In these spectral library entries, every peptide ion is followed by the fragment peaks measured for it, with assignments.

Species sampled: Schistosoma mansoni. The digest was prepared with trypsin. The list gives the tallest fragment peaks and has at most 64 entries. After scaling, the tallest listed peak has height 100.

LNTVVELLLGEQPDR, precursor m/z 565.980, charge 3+
120.081 : 70
129.102 : 30
130.086 : 13
136.076 : 52
147.113 : 15
149.023 : 41
159.077 : 9
171.113 : 9
173.129 : 11
175.119 : 63 = y1
183.113 : 11
183.148 : 12
185.165 : 16
187.072 : 6
187.144 : 11
193.097 : 22
197.128 : 9
199.180 : 17
201.123 : 41
204.134 : 7
207.112 : 11
211.144 : 7
213.087 : 6
213.159 : 11
215.139 : 11
217.134 : 7
227.175 : 9
228.134 : 14 = b2
229.117 : 25
233.164 : 8
243.134 : 8
249.125 : 7 = y4-H2O²⁺
259.123 : 10
285.228 : 12
288.202 : 21
315.177 : 8
317.176 : 11
329.183 : 7 = b3
342.202 : 10 = internal VEL
370.171 : 18 = y3-NH3
387.198 : 32 = y3
410.238 : 7 = b4-H2O
498.235 : 10 = y4-NH3
515.251 : 19
532.325 : 26
556.272 : 9
577.292 : 13
621.334 : 10
639.343 : 8
644.300 : 8 = y5
678.342 : 24
701.319 : 100 = y6
752.420 : 6 = b7-NH3
788.417 : 6
814.406 : 54 = y7
825.407 : 12
912.435 : 21
913.452 : 8
917.462 : 12
918.451 : 18
920.507 : 6
1042.519 : 8
1129.539 : 25
1299.650 : 11
Probability: 99%

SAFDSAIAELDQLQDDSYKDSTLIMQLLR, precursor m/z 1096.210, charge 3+
228.098 : 6
244.093 : 13 = internal DQ
256.093 : 9 = internal DSA-H2O
261.124 : 6
263.103 : 21 = internal FD
274.103 : 9 = internal DSA
288.203 : 8 = y2
299.135 : 9
306.145 : 7 = b3
314.171 : 8 = internal IAE
332.124 : 9 = internal FDS-H2O
334.140 : 9 = internal AFD
350.135 : 15 = internal FDS
357.177 : 18 = internal LDQ
396.151 : 9
401.288 : 11 = y3
403.161 : 21 = b4-H2O
414.162 : 13
421.172 : 29 = b4
432.172 : 5
468.208 : 6
472.180 : 9
474.198 : 5
490.194 : 9 = b5-H2O
492.209 : 7
508.206 : 6 = b5
516.208 : 7
529.346 : 23 = y4
543.220 : 25
551.247 : 6 = a6
557.256 : 10
561.231 : 35 = b6-H2O
579.241 : 36 = b6
660.386 : 64 = y5
670.339 : 13
674.314 : 10 = b7-H2O
692.327 : 13 = b7
773.471 : 39 = y6
886.554 : 28 = y7
987.602 : 23 = y8
1074.632 : 54 = y9
1189.660 : 100 = y10
1317.755 : 65 = y11
1480.820 : 31 = y12
1567.851 : 78 = y13
1574.081 : 5
1682.878 : 68 = y14
1779.877 : 12
1797.903 : 83 = y15
1907.937 : 38 = y16-H2O
1925.963 : 78 = y16
2039.052 : 35 = y17
2149.062 : 6
2150.090 : 14 = y18-NH3
2166.104 : 16
2282.110 : 39
2395.216 : 34 = y20
2505.227 : 11
2524.258 : 28 = y21
2578.263 : 8 = y22-NH3
2595.296 : 87 = y22
2708.365 : 29 = y23
2779.420 : 12 = y24
2981.459 : 7 = y26
Probability: 99%

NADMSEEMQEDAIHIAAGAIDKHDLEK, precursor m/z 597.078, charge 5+
217.081 : 13 = internal SE
219.080 : 11 = internal MS
223.155 : 20 = internal IH-CO
241.081 : 16
251.149 : 22 = internal IH
253.092 : 10 = internal HD
258.144 : 9 = y2-H2O
260.106 : 8 = internal MQ
276.155 : 8 = y2
301.114 : 29 = b3
322.187 : 11 = internal AIH
346.124 : 11 = internal SEE
356.109 : 14
389.240 : 15 = y3
427.145 : 11
432.154 : 11 = b4
437.212 : 11 = internal DAIH
492.290 : 11
495.219 : 11 = internal HDLE
504.266 : 18 = y4
539.245 : 10
566.254 : 14
606.318 : 8 = y17³⁺
609.297 : 9
623.314 : 18 = y5-H2O
641.325 : 47 = y5
676.295 : 22
677.287 : 25
679.344 : 10
738.344 : 12
746.388 : 9
750.389 : 12
753.376 : 10
760.250 : 9 = b7-NH3
769.419 : 40 = y6
777.269 : 16 = b7
790.370 : 16
810.429 : 8
851.443 : 10
860.436 : 10
861.411 : 12
866.453 : 9
874.516 : 8
879.432 : 12
884.446 : 35 = y7
973.499 : 10 = y18²⁺
979.508 : 9
992.517 : 16
997.530 : 28 = y8
1050.523 : 9
1060.506 : 11
1121.555 : 17
1125.582 : 31 = y10
1196.622 : 41 = y11
1267.663 : 100 = y12
1371.691 : 11
1380.756 : 43 = y13
1517.806 : 97 = y14
1781.878 : 8
1816.941 : 14 = y17
1927.970 : 33 = y18-H2O
1945.982 : 10 = y18
2038.006 : 12
2057.023 : 81 = y19-NH3
Probability: 99%